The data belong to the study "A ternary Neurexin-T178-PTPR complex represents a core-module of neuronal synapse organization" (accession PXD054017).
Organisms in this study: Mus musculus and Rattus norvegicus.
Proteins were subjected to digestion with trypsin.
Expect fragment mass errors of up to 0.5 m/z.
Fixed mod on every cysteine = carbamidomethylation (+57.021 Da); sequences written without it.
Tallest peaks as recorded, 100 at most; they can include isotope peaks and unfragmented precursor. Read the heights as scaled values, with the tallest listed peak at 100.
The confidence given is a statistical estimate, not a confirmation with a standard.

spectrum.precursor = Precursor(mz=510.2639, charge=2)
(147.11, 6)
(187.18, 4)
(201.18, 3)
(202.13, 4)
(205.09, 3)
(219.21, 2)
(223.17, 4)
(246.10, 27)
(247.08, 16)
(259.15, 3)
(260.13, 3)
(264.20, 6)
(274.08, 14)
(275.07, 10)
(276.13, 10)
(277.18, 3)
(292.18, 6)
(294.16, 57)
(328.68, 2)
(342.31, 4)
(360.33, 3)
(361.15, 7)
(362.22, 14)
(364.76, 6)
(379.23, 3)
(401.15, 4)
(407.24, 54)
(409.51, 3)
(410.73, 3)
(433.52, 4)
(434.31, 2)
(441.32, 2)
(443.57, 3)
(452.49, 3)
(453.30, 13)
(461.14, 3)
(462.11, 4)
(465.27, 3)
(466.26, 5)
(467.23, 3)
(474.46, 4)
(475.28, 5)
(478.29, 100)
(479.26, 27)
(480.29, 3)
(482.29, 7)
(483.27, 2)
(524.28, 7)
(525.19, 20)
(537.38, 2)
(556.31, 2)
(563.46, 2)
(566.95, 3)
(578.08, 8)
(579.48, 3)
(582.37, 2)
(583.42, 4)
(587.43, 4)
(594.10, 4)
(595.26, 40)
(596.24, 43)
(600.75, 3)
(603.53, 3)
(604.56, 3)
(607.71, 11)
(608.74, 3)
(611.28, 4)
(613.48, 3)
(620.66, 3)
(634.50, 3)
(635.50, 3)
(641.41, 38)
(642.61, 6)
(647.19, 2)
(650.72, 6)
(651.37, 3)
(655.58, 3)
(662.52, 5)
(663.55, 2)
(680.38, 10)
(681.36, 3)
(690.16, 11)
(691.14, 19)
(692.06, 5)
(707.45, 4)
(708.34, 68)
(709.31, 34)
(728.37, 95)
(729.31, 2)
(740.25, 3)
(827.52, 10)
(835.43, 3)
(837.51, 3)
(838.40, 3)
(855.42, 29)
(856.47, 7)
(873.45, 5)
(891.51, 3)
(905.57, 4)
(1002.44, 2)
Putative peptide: QYSYALFK
ID confidence: 0.99
Competing matches: none
PTMs: none
Calculated monoisotopic mass: 1018.5124 Da
Precursor error: +0.8 ppm
Cleavages seen: 7 of 7
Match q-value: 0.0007
Order not shown by the fragments: none
Assigned peaks: y1 147.11, a2 264.20, b2-H2O 274.08, y2-H2O 276.13, b2 292.18, y2 294.16, b3-H2O 361.15, b3-NH3 362.22, b3 379.23, y3 407.24, y4 478.29, y4+i 479.26, b4-H2O 524.28, b4-NH3 525.19, b5-H2O 595.26, b5-NH3 596.24, y5 641.41, y5+i 642.61, b6-H2O 708.34, b6-H2O+i 709.31, y6 728.37, y6+i 729.31, b7-H2O 855.42, y7 891.51